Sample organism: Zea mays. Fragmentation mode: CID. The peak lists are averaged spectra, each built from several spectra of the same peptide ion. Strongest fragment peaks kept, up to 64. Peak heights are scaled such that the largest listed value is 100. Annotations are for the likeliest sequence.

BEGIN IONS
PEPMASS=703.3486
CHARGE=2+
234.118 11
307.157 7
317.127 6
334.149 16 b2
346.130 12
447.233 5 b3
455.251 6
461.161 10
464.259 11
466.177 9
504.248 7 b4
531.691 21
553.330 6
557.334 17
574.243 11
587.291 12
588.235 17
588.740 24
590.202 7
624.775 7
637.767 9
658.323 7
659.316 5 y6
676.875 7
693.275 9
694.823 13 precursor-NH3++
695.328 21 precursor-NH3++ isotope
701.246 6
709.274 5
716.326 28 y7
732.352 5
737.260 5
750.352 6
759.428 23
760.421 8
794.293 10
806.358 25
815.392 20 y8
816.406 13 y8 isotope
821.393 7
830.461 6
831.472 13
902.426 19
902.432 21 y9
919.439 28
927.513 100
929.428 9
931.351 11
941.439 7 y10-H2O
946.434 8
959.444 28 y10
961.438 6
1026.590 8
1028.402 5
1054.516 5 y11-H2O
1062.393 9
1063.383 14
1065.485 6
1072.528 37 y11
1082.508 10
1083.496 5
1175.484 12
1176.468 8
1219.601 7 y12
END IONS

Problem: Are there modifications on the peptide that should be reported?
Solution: None to report.

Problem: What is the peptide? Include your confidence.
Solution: WFLGSVGTGFTPH
Assignment confidence: almost certain
Other candidates: none found